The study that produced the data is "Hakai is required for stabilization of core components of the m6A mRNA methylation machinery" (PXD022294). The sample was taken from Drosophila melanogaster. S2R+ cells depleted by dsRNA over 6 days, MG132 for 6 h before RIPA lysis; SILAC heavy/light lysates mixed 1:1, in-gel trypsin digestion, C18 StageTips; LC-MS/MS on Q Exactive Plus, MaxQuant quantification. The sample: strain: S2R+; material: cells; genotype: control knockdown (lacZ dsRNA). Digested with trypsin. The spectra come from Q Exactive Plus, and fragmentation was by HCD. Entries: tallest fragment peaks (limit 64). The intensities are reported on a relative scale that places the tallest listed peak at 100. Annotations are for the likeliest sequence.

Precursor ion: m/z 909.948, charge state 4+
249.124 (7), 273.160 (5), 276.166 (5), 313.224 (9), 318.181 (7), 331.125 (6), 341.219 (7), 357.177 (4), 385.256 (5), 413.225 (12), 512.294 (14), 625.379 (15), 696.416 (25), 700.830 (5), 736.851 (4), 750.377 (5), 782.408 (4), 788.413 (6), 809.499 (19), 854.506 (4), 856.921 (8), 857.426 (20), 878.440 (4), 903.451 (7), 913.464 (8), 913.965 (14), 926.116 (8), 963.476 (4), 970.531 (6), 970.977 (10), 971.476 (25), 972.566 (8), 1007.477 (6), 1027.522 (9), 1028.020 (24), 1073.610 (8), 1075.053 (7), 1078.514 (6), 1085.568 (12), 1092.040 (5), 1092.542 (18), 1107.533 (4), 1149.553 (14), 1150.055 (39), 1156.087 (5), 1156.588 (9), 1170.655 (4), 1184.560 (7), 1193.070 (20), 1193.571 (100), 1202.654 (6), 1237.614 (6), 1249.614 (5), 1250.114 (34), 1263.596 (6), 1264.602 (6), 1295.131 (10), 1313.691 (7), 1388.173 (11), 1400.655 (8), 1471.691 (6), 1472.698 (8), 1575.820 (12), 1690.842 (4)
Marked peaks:
* 276.166 = y2
* 318.181 = b3
* 331.125 = int(SDQ)
* 357.177 = int(DQL)
* 413.225 = y3
* 512.294 = y4
* 625.379 = y5
* 696.416 = y6
* 788.413 = y13²⁺
* 809.499 = y7
* 963.476 = y23³⁺
* 972.566 = y8
* 1073.610 = y9
* 1156.087 = y19²⁺
* 1156.588 = y19²⁺ iso1
* 1202.654 = y10
* 1237.614 = y20²⁺
* 1295.131 = y21²⁺
* 1388.173 = y22²⁺
* 1575.820 = y13
* 1690.842 = y14
Call: GLFTSDQLWDYYTDLKDPEFETYLALVHTR - secure
Modifications: none
Molecular formula: C169H242N38O52
Monoisotopic mass: 3635.7460 Da
Backbone bonds with an ion: 17 of 29
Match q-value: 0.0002
Neutral mass: 3635.763 Da
Residues whose order the peaks leave open: G1-F3, T4-Q7, Y12-K16, P18-F20, T29-R30